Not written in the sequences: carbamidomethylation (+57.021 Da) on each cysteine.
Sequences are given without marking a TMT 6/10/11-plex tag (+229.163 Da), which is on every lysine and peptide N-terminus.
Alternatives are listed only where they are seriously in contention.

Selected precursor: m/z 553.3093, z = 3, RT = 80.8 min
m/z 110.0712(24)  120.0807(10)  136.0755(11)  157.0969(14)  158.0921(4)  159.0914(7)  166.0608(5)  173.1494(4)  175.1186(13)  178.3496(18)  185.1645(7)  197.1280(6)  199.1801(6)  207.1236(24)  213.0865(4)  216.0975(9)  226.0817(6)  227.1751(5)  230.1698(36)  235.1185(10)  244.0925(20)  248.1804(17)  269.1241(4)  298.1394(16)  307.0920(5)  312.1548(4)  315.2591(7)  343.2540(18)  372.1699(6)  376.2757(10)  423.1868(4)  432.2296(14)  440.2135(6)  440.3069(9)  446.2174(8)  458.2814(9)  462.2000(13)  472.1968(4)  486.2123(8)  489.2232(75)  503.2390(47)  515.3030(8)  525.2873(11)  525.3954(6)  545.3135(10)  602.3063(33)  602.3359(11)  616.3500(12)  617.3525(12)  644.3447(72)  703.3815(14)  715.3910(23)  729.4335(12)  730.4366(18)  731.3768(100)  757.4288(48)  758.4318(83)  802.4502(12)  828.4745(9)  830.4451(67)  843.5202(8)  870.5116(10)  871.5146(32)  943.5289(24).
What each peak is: 175.1186 y1 +R, 446.2174 y4 +GMT[Dehydrated], 503.2390 y5 +G, 602.3063 y6 +V, 715.3910 y7 +L, 828.4745 y8 +I, 432.2296 b2 +SD, 545.3135 b3 +I, 602.3359 b4 +G, 731.3768 b5 +E, 830.4451 b6 +V, 943.5289 b7 +I, 158.0921 y1-NH3, 372.1699 y3-NH3, 486.2123 y5-NH3, 703.3815 a5, 802.4502 a6, 230.1698 cleaved tag
Plausible peptides:
* SDIGEVILVGGMT[Dehydrated]R (85%)
Precursor mass error: -0.7 ppm; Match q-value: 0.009; Neutral mass: 1656.906 Da

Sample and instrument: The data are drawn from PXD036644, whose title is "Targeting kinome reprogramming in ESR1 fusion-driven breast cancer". The study's record names Homo sapiens and Mus musculus. The sample: material: patient-derived xenograft tumor; clinical group: ER-positive breast cancer; fraction: 04. Digestion enzyme: trypsin. Data were collected with HCD fragmentation on LTQ Orbitrap.